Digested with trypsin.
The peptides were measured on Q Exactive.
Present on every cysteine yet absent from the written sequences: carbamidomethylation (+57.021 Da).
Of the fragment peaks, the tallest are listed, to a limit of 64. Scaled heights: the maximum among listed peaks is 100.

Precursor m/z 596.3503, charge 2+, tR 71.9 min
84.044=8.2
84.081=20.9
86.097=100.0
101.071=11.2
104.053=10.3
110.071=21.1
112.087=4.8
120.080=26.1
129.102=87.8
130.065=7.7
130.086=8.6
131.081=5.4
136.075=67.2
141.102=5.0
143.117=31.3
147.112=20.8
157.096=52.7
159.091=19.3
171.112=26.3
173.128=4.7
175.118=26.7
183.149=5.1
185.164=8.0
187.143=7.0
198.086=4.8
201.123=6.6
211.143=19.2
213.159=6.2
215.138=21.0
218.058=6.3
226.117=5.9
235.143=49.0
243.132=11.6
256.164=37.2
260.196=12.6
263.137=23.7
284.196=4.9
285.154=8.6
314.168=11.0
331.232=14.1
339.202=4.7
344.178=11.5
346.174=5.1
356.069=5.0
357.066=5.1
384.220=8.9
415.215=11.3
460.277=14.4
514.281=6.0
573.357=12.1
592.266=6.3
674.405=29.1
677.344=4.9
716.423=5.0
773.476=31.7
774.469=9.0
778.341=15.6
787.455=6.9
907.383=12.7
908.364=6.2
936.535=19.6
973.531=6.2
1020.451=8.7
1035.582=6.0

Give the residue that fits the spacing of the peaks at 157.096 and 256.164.
The residue mass of valine (V) is 99.068, which matches the gap of 99.068.

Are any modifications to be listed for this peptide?
No reportable modification.

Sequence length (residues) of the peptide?
11 amino acid residues.

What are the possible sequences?
GVVYVTLEALK
Confidence in the match: very strong, 99%

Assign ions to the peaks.
immonium E-H2O = 84.044; immonium K-NH3 = 84.081; immonium L/I = 86.097; a2 = 129.102; y1-NH3 = 130.086; immonium Y = 136.075; y1 = 147.112; b2 = 157.096; int. VT-CO = 173.128; int. TL-CO = 187.143; int. VT = 201.123; int. TL = 215.138; int. VY-CO = 235.143; int. LE = 243.132; b3 = 256.164; y2 = 260.196; int. VY = 263.137; int. LEA = 314.168; y3 = 331.232; int. TLE = 344.178; int. TLEA = 415.215; y4 = 460.277; y5 = 573.357; y6 = 674.405; y7 = 773.476; y8 = 936.535

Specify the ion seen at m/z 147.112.
That's y1 at m/z 147.112, in other words the last residue (K), charge 1+.

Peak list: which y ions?
y1, y2, y3, y4, y5, y6, y7 and y8.

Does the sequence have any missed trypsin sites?
The peptide contains none.

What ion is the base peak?
The signal at m/z 86.097 is annotated immonium L/I: the immonium ion of leucine or isoleucine.